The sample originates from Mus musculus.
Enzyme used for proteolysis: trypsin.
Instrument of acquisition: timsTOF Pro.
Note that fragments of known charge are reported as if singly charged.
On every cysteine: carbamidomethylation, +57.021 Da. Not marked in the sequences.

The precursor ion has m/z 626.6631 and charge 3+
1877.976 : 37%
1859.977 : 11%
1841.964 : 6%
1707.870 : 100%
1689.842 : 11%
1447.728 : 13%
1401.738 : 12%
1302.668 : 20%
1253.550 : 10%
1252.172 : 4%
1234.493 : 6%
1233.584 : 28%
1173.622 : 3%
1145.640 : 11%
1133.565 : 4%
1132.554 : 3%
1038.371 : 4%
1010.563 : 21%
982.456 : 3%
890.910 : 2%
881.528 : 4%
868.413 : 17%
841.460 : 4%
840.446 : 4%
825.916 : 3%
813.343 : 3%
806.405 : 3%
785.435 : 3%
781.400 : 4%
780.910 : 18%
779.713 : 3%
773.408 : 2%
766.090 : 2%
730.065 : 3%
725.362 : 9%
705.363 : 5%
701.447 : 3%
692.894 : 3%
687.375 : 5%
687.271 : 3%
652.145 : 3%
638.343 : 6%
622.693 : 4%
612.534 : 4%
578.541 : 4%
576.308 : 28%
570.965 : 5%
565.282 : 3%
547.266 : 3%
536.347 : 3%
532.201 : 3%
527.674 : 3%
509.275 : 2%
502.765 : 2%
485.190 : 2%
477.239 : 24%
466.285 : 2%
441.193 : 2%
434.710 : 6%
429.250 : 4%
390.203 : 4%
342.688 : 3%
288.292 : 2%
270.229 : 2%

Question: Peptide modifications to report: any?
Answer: Yes, the following: hydroxyisobutyrylation on K5.

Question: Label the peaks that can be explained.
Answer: [(390.203, "y3"), (434.710, "y7^2"), (477.239, "y4"), (576.308, "y5"), (780.910, "y12^2"), (868.413, "y7"), (881.528, "b7"), (1010.563, "b8"), (1173.622, "b9"), (1233.584, "y10"), (1302.668, "b10"), (1401.738, "b11"), (1447.728, "y11"), (1689.842, "y13-H2O"), (1707.870, "y13"), (1877.976, "p")]

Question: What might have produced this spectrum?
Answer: GLFLK(+86.04)HVEYEVSSQR 0.90

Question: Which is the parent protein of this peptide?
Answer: Sorting nexin-8 (Snx8, Q8CFD4), residues 82 to 96.

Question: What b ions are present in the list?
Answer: b7, b8, b9, b10 and b11.